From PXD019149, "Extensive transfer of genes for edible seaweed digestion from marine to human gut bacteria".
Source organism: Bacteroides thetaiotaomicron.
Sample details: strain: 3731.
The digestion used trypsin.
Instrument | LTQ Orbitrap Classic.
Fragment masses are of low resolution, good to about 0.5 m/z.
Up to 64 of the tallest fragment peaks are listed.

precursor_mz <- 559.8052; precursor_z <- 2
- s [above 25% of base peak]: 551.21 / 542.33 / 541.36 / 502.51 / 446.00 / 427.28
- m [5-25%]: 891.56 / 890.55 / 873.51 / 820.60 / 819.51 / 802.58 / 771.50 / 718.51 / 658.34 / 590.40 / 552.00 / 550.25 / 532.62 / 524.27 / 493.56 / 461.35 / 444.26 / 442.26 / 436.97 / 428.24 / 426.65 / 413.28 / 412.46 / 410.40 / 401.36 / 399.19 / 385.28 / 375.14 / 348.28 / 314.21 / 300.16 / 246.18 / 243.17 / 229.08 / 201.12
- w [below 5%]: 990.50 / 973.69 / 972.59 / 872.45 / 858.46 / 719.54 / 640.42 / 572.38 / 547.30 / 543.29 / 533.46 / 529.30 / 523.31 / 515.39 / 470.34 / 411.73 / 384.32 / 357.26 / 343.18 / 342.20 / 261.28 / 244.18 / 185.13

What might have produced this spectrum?
1. DLATKELSNK 0.99

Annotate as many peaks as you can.
261.28 (y2), 348.28 (y3), 461.35 (y4), 590.40 (y5), 718.51 (y6), 819.51 (y7), 410.40 (y7++), 890.55 (y8), 446.00 (y8++), 502.51 (y9++), 229.08 (b2), 300.16 (b3), 401.36 (b4), 529.30 (b5), 658.34 (b6), 771.50 (b7), 858.46 (b8), 972.59 (b9), 243.17 (y2-H2O), 444.26 (y4-NH3), 572.38 (y5-H2O), 802.58 (y7-NH3), 872.45 (y8-H2O), 873.51 (y8-NH3), 493.56 (y9-H2O++), 640.42 (b6-H2O), 201.12 (a2), 551.21 (prec-H2O++), 719.54 (y6 13C), 820.60 (y7 13C), 891.56 (y8 13C)

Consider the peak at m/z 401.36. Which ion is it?
Peak m/z 401.36 -> b4: the first 4 residues (DLAT), charge 1+.

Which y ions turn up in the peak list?
y2, y3, y4, y5, y6, y7, y8 and y9.

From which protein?
Phosphoenolpyruvate carboxykinase (ATP) (pckA, Q8A414), residues 100 to 109.

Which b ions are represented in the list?
b2, b3, b4, b5, b6, b7, b8 and b9.